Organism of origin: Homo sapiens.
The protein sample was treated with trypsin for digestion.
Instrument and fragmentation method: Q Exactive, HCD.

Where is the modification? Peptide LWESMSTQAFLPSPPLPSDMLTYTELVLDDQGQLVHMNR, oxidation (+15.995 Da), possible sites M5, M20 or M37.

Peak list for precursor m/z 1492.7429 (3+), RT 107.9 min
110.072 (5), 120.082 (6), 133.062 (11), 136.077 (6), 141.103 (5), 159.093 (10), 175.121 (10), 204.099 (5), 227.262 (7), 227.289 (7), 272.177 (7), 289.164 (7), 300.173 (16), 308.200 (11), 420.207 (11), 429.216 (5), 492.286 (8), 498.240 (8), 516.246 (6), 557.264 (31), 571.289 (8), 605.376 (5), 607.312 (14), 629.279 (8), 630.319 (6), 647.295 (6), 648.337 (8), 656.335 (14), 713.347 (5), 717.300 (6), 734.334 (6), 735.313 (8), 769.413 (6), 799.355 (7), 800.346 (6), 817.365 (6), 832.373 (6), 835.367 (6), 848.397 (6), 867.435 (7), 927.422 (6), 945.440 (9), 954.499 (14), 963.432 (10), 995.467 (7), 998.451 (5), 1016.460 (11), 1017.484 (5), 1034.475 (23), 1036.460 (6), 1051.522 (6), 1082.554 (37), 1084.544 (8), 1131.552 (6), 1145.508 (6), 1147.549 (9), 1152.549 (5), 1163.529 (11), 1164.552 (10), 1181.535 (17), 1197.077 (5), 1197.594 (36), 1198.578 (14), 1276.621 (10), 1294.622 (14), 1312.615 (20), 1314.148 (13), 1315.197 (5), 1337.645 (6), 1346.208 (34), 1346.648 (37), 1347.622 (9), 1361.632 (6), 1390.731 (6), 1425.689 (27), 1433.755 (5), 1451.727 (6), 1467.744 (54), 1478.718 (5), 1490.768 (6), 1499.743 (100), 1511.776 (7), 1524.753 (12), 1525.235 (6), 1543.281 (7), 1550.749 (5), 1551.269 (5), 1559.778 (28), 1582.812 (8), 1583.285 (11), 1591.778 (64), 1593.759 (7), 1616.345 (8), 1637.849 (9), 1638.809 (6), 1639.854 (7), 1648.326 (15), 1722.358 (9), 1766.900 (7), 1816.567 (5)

Position of the modification: M20. Written out: LWESMSTQAFLPSPPLPSDM(+15.99)LTYTELVLDDQGQLVHMNR. Placement on M20 fits b9+ at 1034.475, b10+ at 1181.535 and y26++ at 1499.743; placement on M5 does not. M20 accounts for y4+ at 557.264, y9+ at 1082.554 and y10+ at 1197.594, which M37 cannot do.

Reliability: 0.90
Peak identities:
mz,ion
110.072,Imm-H
120.082,Imm-F
136.077,Imm-Y
159.093,Imm-W
175.121,y1+
272.177,a2+
289.164,y2+
300.173,b2+
308.200,internal PPL
420.207,y3+
429.216,b3+
492.286,internal PSPPL
498.240,b4-H2O+
516.246,b4+
557.264,y4+
607.312,internal PPLPSD
629.279,b5-H2O+
647.295,b5+
656.335,y5+
713.347,y12++
734.334,b6+
769.413,y6+
817.365,b7-H2O+
835.367,b7+
954.499,y8+
963.432,b8+
1016.460,b9-H2O+
1034.475,b9+
1082.554,y9+
1163.529,b10-H2O+
1181.535,b10+
1197.594,y10+
1276.621,b11-H2O+
1294.622,b11+
1312.615,y11+
1337.645,y23-NH3++
1425.689,y12+
1467.744,y26-CH4SO++
1478.718,b13+
1490.768,y26-H2O++
1499.743,y26++
1524.753,y13+
1543.281,y27++
1582.812,y28-H2O++
1583.285,y28-NH3++
1591.778,y28++
1637.849,y14+
1648.326,y29++
1766.900,y15+